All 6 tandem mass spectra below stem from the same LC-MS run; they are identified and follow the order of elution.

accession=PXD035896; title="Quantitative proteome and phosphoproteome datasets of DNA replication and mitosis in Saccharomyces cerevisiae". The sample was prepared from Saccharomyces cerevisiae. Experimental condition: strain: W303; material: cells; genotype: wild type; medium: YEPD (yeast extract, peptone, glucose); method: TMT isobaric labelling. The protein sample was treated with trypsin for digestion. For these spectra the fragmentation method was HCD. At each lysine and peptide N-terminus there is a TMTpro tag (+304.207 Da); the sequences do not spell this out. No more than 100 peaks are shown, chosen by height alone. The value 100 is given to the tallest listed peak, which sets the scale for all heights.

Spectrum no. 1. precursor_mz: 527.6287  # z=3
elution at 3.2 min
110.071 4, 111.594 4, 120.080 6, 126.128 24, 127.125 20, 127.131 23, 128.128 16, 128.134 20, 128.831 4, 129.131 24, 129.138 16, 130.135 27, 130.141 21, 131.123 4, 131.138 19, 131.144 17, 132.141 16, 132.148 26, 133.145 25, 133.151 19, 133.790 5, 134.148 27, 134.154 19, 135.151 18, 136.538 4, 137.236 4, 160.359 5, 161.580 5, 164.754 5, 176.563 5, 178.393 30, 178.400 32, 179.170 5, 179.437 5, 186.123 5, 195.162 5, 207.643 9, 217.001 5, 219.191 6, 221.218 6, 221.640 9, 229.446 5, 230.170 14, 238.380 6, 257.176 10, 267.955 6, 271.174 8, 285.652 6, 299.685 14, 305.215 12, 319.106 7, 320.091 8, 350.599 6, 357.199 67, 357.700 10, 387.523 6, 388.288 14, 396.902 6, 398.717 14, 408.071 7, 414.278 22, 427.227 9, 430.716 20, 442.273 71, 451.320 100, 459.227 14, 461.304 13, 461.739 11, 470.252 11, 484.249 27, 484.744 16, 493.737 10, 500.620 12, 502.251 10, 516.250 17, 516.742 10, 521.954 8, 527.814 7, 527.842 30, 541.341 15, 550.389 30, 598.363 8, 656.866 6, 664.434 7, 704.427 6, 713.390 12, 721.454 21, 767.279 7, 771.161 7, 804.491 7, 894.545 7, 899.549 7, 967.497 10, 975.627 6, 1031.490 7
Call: HVGDM[Oxidation]GNVK (99%)
Precursor mass error: +0.3 ppm
Matched intensity: 66%
Protein's organism: Saccharomyces cerevisiae
Fragment assignments:
| m/z | ion |
|---|---|
| 451.320 | y1 |
| 442.273 | b1 |
| 357.199 | b4^2 |
| 550.389 | y2 |
| 130.135 | reporter |
| 134.148 | reporter |
| 132.148 | reporter |
| 133.145 | reporter |
| 126.128 | reporter |
| 129.131 | reporter |
| 127.131 | reporter |
| 414.278 | a1 |
| 130.141 | reporter |
| 721.454 | y4 |
| 128.134 | reporter |
| 127.125 | reporter |
| 430.716 | b5^2 |
| 134.154 | reporter |
| 131.138 | reporter |
| 133.151 | reporter |
| 135.151 | reporter |
| 131.144 | reporter |
| 516.250 | b7^2 |
| 132.141 | reporter |
| 129.138 | reporter |
| 128.128 | reporter |
| 541.341 | b2 |
| 299.685 | b3^2 |
| 459.227 | b6^2 |
| 305.215 | whole tag |
| 713.390 | b4 |
| 357.700 | b4^2 M+1 |
| 967.497 | b7-64 |
| 221.640 | b1^2 |
| 271.174 | b2^2 |
| 598.363 | b3 |
| 521.954 | precursor-17^3 |
| 320.091 | int. GDM[Oxidation] |
| 804.491 | y5-64 |
| 1031.490 | b7 |
| 664.434 | y3 |
| 319.106 | int. M[Oxidation]GN |
| 704.427 | y4-17 |
| 110.071 | H immonium |

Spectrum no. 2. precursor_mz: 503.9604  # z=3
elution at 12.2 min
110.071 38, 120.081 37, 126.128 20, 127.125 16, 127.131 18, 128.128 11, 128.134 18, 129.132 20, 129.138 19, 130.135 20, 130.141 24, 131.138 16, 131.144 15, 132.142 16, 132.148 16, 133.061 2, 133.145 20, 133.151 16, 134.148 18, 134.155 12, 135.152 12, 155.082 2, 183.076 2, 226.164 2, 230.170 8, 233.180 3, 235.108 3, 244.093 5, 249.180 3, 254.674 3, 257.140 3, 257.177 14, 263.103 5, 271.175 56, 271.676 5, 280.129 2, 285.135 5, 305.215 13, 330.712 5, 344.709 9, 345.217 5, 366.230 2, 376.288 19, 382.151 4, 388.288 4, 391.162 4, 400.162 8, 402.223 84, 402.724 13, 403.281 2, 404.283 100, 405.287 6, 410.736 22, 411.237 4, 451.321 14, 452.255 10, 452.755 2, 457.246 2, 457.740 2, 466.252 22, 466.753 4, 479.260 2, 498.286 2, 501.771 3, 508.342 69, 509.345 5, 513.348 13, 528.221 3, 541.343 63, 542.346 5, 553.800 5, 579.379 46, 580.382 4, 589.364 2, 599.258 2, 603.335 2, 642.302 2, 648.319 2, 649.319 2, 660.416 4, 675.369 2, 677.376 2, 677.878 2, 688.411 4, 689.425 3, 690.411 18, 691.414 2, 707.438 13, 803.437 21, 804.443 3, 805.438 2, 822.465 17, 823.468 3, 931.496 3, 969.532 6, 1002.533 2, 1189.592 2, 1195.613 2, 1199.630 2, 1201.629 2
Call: VHFDQAGK (99%)
Precursor mass error: -0.2 ppm
Matched intensity: 90%
Fragment assignments:
| m/z | ion |
|---|---|
| 404.283 | b1 |
| 402.223 | b4^2 |
| 508.342 | y2 |
| 541.343 | b2 |
| 271.175 | b2^2 |
| 579.379 | y3 |
| 110.071 | H immonium |
| 120.081 | F immonium |
| 130.141 | reporter |
| 466.252 | b5^2 |
| 803.437 | b4 |
| 130.135 | reporter |
| 126.128 | reporter |
| 133.145 | reporter |
| 129.132 | reporter |
| 376.288 | a1 |
| 129.138 | reporter |
| 690.411 | y4-17 |
| 128.134 | reporter |
| 127.131 | reporter |
| 134.148 | reporter |
| 822.465 | y5 |
| 132.142 | reporter |
| 131.138 | reporter |
| 127.125 | reporter |
| 132.148 | reporter |
| 133.151 | reporter |
| 131.144 | reporter |
| 451.321 | y1 |
| 513.348 | a2 |
| 305.215 | whole tag |
| 402.724 | b4^2 M+1 |
| 707.438 | y4 |
| 134.155 | reporter |
| 135.152 | reporter |
| 128.128 | reporter |
| 344.709 | b3^2 |
| 400.162 | int. HFD |
| 405.287 | b1 M+1 |
| 969.532 | y6 |
| 285.135 | int. HF |
| 263.103 | int. FD |
| 509.345 | y2 M+1 |
| 542.346 | b2 M+1 |
| 271.676 | b2^2 M+1 |
| 244.093 | int. DQ |
| 553.800 | y7^2 |
| 466.753 | b5^2 M+1 |
| 580.382 | y3 M+1 |
| 688.411 | b3 |
| 391.162 | int. FDQ |
| 660.416 | a3 |
| 804.443 | b4 M+1 |
| 501.771 | b6^2 |
| 931.496 | b5 |
| 689.425 | y4-18 |
| 235.108 | int. FD-28 |
| 257.140 | int. HF-28 |
| 528.221 | int. HFDQ |
| 254.674 | y2^2 |
| 823.468 | y5 M+1 |
| 457.740 | b5-17^2 |
| 691.414 | y4-17 M+1 |
| 457.246 | b5-18^2 |
| 226.164 | y1^2 |
| 1002.533 | b6 |
| 498.286 | precursor-17^3 |

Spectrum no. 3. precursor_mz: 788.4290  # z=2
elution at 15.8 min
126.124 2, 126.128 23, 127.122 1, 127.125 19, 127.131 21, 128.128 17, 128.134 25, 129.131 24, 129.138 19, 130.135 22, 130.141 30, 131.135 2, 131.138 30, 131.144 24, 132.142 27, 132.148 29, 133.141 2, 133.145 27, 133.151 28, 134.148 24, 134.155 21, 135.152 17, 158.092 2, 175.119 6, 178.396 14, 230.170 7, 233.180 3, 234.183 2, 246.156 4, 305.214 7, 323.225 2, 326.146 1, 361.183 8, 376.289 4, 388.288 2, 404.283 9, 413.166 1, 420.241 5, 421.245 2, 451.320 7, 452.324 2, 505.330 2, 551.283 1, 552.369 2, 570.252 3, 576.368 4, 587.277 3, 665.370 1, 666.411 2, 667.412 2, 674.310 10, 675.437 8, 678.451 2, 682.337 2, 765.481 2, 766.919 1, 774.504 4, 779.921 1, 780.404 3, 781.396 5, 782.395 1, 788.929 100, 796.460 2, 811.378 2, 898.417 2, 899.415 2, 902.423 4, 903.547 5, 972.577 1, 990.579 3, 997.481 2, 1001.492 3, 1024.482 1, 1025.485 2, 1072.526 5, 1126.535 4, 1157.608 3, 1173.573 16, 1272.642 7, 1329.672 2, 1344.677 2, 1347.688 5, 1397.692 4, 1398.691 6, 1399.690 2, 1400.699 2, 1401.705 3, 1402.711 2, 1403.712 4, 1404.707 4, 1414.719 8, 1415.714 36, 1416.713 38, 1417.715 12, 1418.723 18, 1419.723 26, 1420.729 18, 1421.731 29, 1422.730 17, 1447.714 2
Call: FDDESVQK (90%)
Precursor mass error: -0.2 ppm
Matched intensity: 47%
Fragment assignments:
| m/z | ion |
|---|---|
| 131.138 | reporter |
| 130.141 | reporter |
| 132.148 | reporter |
| 133.151 | reporter |
| 132.142 | reporter |
| 133.145 | reporter |
| 128.134 | reporter |
| 129.131 | reporter |
| 134.148 | reporter |
| 131.144 | reporter |
| 126.128 | reporter |
| 130.135 | reporter |
| 127.131 | reporter |
| 134.155 | reporter |
| 127.125 | reporter |
| 129.138 | reporter |
| 128.128 | reporter |
| 135.152 | reporter |
| 451.320 | y1 |
| 305.214 | whole tag |
| 765.481 | y4 |
| 682.337 | b3 |
| 452.324 | y1 M+1 |
| 997.481 | b6 |
| 898.417 | b5 |
| 811.378 | b4 |
| 133.141 | reporter |
| 678.451 | y3 |
| 126.124 | reporter |
| 131.135 | reporter |
| 779.921 | precursor-17^2 |
| 127.122 | reporter |

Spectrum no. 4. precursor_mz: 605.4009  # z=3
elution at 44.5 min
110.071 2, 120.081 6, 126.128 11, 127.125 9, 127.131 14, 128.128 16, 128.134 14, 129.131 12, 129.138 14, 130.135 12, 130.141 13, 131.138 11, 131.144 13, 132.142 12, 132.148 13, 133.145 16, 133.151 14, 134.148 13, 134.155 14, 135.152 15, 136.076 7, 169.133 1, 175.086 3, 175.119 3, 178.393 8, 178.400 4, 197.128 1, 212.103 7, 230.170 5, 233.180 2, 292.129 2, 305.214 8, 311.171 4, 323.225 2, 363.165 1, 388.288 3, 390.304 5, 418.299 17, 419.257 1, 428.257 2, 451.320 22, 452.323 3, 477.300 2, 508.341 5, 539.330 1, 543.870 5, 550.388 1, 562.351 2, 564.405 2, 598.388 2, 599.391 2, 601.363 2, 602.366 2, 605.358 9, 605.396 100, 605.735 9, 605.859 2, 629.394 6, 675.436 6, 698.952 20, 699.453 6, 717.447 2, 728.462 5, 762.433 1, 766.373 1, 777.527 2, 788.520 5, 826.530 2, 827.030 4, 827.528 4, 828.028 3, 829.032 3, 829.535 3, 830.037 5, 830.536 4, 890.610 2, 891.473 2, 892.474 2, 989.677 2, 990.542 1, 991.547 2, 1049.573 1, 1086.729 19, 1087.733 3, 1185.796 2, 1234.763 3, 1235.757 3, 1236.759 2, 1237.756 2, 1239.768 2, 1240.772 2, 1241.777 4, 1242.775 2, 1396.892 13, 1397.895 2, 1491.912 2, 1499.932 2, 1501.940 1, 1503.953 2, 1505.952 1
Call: IPNVPVIVKAR (99%)
Precursor mass error: +0.6 ppm
Matched intensity: 71%
Protein's organism: Saccharomyces cerevisiae
Fragment assignments:
| m/z | ion |
|---|---|
| 605.396 | precursor^3 |
| 698.952 | y10^2 |
| 1086.729 | y7 |
| 418.299 | b1 |
| 128.128 | reporter |
| 133.145 | reporter |
| 135.152 | reporter |
| 133.151 | reporter |
| 127.131 | reporter |
| 129.138 | reporter |
| 128.134 | reporter |
| 134.155 | reporter |
| 132.148 | reporter |
| 1396.892 | y10 |
| 130.141 | reporter |
| 131.144 | reporter |
| 134.148 | reporter |
| 129.131 | reporter |
| 130.135 | reporter |
| 132.142 | reporter |
| 131.138 | reporter |
| 126.128 | reporter |
| 127.125 | reporter |
| 605.735 | precursor^3 M+1 |
| 305.214 | whole tag |
| 629.394 | b3 |
| 699.453 | y10^2 M+1 |
| 543.870 | y7^2 |
| 390.304 | a1 |
| 728.462 | b4 |
| 311.171 | int. PNV |
| 175.119 | y1 |
| 1087.733 | y7 M+1 |
| 1397.895 | y10 M+1 |
| 989.677 | y6 |
| 777.527 | y4 |
| 890.610 | y5 |
| 1185.796 | y8 |

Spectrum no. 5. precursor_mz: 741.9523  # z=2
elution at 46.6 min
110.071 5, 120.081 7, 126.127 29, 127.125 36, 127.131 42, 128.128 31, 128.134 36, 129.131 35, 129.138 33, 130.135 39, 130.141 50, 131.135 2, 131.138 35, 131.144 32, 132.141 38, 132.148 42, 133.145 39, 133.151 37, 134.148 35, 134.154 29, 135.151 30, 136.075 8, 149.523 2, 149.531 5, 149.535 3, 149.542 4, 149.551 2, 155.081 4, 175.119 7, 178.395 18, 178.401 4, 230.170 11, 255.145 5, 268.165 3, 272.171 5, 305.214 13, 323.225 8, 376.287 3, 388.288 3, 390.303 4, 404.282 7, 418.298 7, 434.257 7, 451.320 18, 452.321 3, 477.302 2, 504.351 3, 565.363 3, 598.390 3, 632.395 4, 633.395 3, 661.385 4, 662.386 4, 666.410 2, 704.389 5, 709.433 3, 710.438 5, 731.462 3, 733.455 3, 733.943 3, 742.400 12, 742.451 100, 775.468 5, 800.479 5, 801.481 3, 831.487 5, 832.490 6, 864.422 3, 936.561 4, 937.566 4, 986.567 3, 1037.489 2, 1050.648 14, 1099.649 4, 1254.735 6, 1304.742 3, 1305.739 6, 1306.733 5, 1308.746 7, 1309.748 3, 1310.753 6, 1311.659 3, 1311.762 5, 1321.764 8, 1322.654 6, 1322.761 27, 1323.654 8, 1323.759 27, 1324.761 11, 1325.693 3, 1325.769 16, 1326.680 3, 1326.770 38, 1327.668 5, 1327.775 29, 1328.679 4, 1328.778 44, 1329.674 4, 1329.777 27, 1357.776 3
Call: EINLGPGILPR (90%)
Precursor mass error: +0.7 ppm
Matched intensity: 53%
Protein's organism: Saccharomyces cerevisiae
Fragment assignments:
| m/z | ion |
|---|---|
| 130.141 | reporter |
| 132.148 | reporter |
| 127.131 | reporter |
| 130.135 | reporter |
| 133.145 | reporter |
| 132.141 | reporter |
| 133.151 | reporter |
| 127.125 | reporter |
| 128.134 | reporter |
| 129.131 | reporter |
| 134.148 | reporter |
| 131.138 | reporter |
| 129.138 | reporter |
| 131.144 | reporter |
| 128.128 | reporter |
| 135.151 | reporter |
| 134.154 | reporter |
| 126.127 | reporter |
| 305.214 | whole tag |
| 175.119 | y1 |
| 434.257 | b1 |
| 831.487 | b5 |
| 272.171 | y2 |
| 255.145 | y2-17 |
| 936.561 | y9 |
| 937.566 | y9 M+1 |
| 661.385 | b3 |
| 709.433 | y7 |
| 131.135 | reporter |

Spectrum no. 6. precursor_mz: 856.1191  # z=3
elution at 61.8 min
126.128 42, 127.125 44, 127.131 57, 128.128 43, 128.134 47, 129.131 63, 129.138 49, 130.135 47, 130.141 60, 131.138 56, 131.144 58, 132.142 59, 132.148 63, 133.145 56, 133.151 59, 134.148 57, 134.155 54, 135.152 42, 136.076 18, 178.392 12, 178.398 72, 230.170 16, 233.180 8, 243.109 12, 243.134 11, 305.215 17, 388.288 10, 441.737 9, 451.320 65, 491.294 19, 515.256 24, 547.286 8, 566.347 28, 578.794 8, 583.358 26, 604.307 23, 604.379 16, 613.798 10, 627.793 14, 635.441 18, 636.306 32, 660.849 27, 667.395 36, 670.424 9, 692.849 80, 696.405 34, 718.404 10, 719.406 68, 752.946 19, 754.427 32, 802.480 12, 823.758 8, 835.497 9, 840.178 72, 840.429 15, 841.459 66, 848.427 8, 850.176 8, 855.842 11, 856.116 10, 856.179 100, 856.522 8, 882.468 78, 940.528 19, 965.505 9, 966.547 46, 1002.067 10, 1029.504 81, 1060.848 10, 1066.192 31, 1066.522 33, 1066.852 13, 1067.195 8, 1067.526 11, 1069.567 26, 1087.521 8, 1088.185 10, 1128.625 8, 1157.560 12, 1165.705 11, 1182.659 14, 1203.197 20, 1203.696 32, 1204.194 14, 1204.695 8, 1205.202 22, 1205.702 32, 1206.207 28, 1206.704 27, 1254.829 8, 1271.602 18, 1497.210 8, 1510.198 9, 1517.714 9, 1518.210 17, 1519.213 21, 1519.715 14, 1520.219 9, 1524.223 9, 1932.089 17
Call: WIDYM[Oxidation]QNLLEVSSTDK (99%)
Precursor mass error: +2.8 ppm
Matched intensity: 56%
Protein's organism: Saccharomyces cerevisiae
Fragment assignments:
| m/z | ion |
|---|---|
| 1029.504 | b5 |
| 882.468 | b4 |
| 719.406 | b3 |
| 841.459 | y5 |
| 451.320 | y1 |
| 132.148 | reporter |
| 129.131 | reporter |
| 130.141 | reporter |
| 132.142 | reporter |
| 133.151 | reporter |
| 131.144 | reporter |
| 127.131 | reporter |
| 134.148 | reporter |
| 131.138 | reporter |
| 133.145 | reporter |
| 134.155 | reporter |
| 129.138 | reporter |
| 130.135 | reporter |
| 128.134 | reporter |
| 127.125 | reporter |
| 128.128 | reporter |
| 135.152 | reporter |
| 126.128 | reporter |
| 667.395 | y3 |
| 754.427 | y4 |
| 566.347 | y2 |
| 1069.567 | y7 |
| 940.528 | y6 |
| 491.294 | b1 |
| 1271.602 | b7 |
| 136.076 | Y immonium |
| 305.215 | whole tag |
| 604.379 | b2 |
| 1182.659 | y8 |
| 1157.560 | b6 |
| 856.116 | precursor^3 |
| 965.505 | b5-64 |